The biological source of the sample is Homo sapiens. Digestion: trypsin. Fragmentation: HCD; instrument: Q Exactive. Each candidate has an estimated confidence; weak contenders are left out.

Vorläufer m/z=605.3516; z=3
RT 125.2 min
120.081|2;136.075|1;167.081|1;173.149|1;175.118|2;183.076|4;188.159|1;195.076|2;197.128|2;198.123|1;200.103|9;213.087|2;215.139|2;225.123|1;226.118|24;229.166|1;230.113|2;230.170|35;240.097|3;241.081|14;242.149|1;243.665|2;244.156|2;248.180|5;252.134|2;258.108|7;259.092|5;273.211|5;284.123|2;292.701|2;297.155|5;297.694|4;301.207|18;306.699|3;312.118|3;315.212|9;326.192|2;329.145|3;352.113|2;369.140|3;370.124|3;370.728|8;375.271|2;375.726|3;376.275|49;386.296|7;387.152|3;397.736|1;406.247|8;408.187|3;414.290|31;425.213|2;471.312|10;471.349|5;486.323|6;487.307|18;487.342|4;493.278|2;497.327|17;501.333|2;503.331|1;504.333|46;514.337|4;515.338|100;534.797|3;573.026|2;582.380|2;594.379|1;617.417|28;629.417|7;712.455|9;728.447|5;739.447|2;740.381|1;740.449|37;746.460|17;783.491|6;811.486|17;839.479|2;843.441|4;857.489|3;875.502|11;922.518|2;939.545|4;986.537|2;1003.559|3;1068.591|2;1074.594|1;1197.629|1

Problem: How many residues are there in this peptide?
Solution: 12 residues.

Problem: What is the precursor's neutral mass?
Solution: Neutral mass = 3 × (m/z − 1.00728) = 1813.033 Da.

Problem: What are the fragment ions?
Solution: 376.275 [y1 +K[TMT6plex]]; 504.333 [y2 +Q]; 617.417 [y3 +L]; 746.460 [y4 +E]; 875.502 [y5 +E]; 1003.559 [y6 +Q]; 1074.594 [y7 +A]; 301.207 [b1 +[TMT6plex]-A]; 414.290 [b2 +I]; 515.338 [b3 +T]; 740.449 [b5 +PQ]; 811.486 [b6 +A]; 939.545 [b7 +Q]; 1068.591 [b8 +E]; 1197.629 [b9 +E]; 486.323 [y2-H2O]; 487.307 [y2-NH3]; 244.156 [y2-NH3++]; 728.447 [y4-H2O]; 857.489 [y5-H2O]; 986.537 [y6-NH3]; 493.278 [y6-H2O++]; 497.327 [b3-H2O]; 594.379 [b4-H2O]; 922.518 [b7-NH3]; 273.211 [a1]; 386.296 [a2]; 487.342 [a3]; 712.455 [a5]; 783.491 [a6]; 197.128 [internal IT-H2O]; 198.123 [internal PQ-CO]; 200.103 [internal QA]; 215.139 [internal IT]; 226.118 [internal PQ]; 230.113 [internal QE-CO]; 240.097 [internal QE-H2O]; 241.081 [internal EE-H2O]; 242.149 [internal LQ]; 258.108 [internal QE]; 259.092 [internal EE]; 297.155 [internal PQA]; 329.145 [internal AQE]; 369.140 [internal QEE-H2O]; 387.152 [internal QEE]; 425.213 [internal PQAQ]; 230.170 [intact tag]

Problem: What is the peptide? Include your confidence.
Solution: [TMT6plex]-AITPQAQEELQK[TMT6plex]
P(correct): 0.99

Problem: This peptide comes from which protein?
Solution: A-kinase anchor protein 12 (AKAP12, Q02952), residues 1758 to 1769.

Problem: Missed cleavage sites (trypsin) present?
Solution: No missed sites.